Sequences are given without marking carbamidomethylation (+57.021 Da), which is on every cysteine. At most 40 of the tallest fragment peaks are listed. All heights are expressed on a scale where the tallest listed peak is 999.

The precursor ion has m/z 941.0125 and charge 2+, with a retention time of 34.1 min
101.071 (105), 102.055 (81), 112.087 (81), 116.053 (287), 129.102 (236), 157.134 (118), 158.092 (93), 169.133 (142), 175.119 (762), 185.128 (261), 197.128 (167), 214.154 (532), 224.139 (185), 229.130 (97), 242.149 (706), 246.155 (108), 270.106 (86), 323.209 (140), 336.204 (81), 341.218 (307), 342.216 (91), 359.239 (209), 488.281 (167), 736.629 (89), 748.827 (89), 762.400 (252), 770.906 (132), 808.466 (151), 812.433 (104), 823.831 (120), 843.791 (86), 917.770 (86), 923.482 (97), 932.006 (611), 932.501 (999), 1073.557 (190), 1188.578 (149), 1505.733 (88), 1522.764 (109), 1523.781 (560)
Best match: QLVPVRDQSLQEELAR (confidence 0.99)
Formula: C80H137N25O27
Calculated mass: 1880.0116 Da
From protein: Alpha-actinin-2 (Actn2, Q9JI91)
Protein positions: 616-631
Organism: Mus musculus
Order not fixed by the main ion series: Q1-L2, P4-R6, Q8-E12
Peaks accounted for: 175.119 y1 +R; 246.155 y2 +A; 359.239 y3 +L; 488.281 y4 +E; 1073.557 y9; 1188.578 y10 +D; 770.906 y13^2+ +PVR; 242.149 b2 +QL; 341.218 b3 +V; 808.466 b7; 158.092 y1-NH3; 229.130 y2-NH3; 342.216 y3-NH3; 1523.781 y13-NH3; 762.400 y13-NH3^2+; 224.139 b2-H2O; 323.209 b3-H2O; 101.071 a1; 214.154 a2; 932.006 parent-H2O^2+; 932.501 parent-NH3^2+; 157.134 internal LA-CO; 169.133 internal VP-CO; 185.128 internal LA; 197.128 internal VP; 102.055 immonium E; 112.087 immonium R-NH3

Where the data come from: organism=Mus musculus. Enzymatic digestion was performed using trypsin. The fragmentation method was HCD, and the measurements were made on Q Exactive HF.